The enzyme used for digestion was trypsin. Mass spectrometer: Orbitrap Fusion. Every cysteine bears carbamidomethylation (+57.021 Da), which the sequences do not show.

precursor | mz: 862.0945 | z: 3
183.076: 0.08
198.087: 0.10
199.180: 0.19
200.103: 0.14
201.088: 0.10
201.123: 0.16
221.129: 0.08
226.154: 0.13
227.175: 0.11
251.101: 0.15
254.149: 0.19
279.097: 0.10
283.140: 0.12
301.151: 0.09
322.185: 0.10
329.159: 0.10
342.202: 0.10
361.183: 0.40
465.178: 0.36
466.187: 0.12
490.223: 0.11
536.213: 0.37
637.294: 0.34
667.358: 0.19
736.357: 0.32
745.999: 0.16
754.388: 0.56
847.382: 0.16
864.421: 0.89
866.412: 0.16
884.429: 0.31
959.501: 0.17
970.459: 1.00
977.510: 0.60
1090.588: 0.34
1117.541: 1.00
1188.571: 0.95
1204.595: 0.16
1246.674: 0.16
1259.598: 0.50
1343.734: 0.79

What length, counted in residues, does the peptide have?
Length: 23 residues.

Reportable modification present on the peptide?
None to report.

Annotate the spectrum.
361.183 y3, 490.223 y4, 637.294 y5, 736.357 y6, 864.421 y7, 977.510 y8, 1090.588 y9, 1246.674 y11, 1343.734 y12, 200.103 b2, 301.151 b3, 959.501 y8-H2O, 183.076 b2-NH3, 283.140 b3-H2O, 866.412 b8-H2O, 199.180 LI-CO internal, 227.175 LI internal, 254.149 PGV internal

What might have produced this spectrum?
{"AQTFTTYADNQPGVLIQVFEGER": "99%"}

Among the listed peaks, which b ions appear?
b2 and b3.

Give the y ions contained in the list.
y3, y4, y5, y6, y7, y8, y9, y11 and y12.

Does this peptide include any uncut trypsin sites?
Zero.